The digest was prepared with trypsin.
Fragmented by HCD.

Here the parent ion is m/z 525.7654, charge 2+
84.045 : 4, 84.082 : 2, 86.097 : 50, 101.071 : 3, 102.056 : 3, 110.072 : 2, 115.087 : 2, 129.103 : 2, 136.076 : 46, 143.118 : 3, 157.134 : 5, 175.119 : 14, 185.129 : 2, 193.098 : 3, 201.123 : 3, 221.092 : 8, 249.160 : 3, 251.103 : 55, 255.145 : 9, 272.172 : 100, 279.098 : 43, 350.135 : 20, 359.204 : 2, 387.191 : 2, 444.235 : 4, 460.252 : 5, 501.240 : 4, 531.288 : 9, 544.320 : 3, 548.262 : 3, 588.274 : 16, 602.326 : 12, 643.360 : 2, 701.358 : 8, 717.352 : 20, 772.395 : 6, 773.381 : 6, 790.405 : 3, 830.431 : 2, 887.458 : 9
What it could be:
  YGIDAATSPR	secure, 99%
Modifications: none
Molecular formula: C45H71N13O16
Calculated monoisotopic mass: 1049.5142 Da
Precursor error: +2.0 ppm
Matched intensity: 58%
Backbone bonds with an ion: 9 of 9
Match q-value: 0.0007
Precursor neutral mass: 1049.516 Da
Fragment assignments: [(175.119, "y1+"), (272.172, "y2+"), (359.204, "y3+"), (460.252, "y4+"), (531.288, "y5+"), (602.326, "y6+"), (717.352, "y7+"), (830.431, "y8+"), (887.458, "y9+"), (444.235, "y9++"), (221.092, "b2+"), (255.145, "y2-NH3+"), (193.098, "a2+"), (86.097, "Imm-L/I"), (136.076, "Imm-Y")]